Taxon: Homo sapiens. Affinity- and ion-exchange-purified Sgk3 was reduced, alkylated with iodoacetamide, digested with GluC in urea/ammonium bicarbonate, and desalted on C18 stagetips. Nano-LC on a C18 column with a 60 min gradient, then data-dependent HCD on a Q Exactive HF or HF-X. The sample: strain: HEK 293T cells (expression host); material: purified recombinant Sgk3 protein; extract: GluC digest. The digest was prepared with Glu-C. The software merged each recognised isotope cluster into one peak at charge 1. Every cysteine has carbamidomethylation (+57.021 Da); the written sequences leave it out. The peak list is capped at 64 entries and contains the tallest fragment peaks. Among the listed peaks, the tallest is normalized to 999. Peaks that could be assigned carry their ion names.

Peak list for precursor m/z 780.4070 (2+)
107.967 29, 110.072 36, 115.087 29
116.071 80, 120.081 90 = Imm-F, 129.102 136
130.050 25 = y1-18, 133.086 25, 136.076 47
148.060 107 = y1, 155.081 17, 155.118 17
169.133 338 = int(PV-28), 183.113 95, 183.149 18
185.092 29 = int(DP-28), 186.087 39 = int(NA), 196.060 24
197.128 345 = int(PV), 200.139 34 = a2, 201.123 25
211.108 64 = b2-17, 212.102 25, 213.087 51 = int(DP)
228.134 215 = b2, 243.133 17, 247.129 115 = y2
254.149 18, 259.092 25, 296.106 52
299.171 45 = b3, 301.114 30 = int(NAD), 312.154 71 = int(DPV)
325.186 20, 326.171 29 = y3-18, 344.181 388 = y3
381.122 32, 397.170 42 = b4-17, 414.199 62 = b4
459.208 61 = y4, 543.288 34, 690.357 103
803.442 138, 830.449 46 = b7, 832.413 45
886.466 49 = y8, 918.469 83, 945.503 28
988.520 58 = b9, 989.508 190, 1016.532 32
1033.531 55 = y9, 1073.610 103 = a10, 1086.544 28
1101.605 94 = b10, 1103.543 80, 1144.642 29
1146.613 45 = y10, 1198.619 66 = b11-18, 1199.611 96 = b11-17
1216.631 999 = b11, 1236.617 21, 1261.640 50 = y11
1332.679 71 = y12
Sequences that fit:
1. LNADLFRGTLDPVE: 99%
Molecular formula: C69H110N18O23
Precursor mass error: +0.2 ppm
Matched intensity: 71%
Species: Homo sapiens
Observed mass: 1558.799 Da
Order not shown by the fragments: L1-N2, G8-T9